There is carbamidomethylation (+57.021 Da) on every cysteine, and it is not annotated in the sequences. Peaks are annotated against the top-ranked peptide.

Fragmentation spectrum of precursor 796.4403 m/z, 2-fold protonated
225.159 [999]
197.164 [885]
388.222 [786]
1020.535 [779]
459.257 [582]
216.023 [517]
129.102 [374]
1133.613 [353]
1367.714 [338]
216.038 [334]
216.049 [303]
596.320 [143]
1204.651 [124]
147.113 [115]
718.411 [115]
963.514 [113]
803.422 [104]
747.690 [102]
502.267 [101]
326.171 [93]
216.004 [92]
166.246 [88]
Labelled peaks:
129.102	y1-H2O+
147.113	y1+
197.164	a2+
225.159	b2+
388.222	b3+
459.257	b4+
718.411	y6+
963.514	y9+
1020.535	y10+
1133.613	y11+
1204.651	y12+
1367.714	y13+
Best hit: (+26.02)-VVYALGGTSPVDFLK (85%)
Modified residues: an acetaldehyde adduct on the N-terminus
Matched intensity: 75%
Backbone bonds with an ion: 7 of 14
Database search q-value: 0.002
Protein: FAD-dependent pyridine nucleotide-disulphide oxidoreductase (NAMH_0806, B9L9A1)
Precursor neutral mass: 1590.866 Da
Order not fixed by the main ion series: V1-V2, G7-S9, P10-L14

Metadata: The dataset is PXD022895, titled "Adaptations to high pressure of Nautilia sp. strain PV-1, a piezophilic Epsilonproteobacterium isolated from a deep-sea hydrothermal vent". Organism of origin: Nautilia sp. PV-1. The sample: strain: PV-1; material: cells; genome: NZ_CP026530. The digesting enzyme was trypsin. The mass spectrometer used for acquisition was Q Exactive HF.